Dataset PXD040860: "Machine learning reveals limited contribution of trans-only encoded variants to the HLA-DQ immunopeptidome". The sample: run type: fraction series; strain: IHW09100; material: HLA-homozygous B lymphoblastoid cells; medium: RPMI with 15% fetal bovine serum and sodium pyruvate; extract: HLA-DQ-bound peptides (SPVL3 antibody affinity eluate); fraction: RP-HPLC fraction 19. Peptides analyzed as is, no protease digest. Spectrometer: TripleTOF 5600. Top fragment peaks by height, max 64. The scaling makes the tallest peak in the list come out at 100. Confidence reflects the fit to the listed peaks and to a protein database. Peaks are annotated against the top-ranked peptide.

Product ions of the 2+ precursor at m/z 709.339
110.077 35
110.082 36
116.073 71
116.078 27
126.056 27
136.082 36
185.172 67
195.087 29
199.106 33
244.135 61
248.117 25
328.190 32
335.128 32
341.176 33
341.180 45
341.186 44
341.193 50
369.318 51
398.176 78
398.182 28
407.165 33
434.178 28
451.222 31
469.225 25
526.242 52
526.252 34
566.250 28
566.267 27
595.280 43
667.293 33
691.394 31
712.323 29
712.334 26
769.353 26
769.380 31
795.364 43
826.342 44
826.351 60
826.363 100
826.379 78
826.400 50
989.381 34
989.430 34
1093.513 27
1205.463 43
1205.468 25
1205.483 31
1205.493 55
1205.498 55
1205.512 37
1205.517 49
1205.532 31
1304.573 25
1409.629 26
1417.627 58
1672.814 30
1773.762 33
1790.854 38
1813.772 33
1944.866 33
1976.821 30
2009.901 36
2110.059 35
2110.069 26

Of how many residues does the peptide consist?
Number of residues: 15.

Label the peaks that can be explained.
398.176: y5; 469.225: y6 +A; 526.242: y7 +G; 712.323: y8 +W; 769.353: y9 +G; 826.363: y10 +G; 989.430: y11 +Y; 1205.498: y13 +DT; 1304.573: y14 +V; 328.190: b3 +IVD

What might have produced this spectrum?
IVDTYGGWGAHGGGA [fairly confident]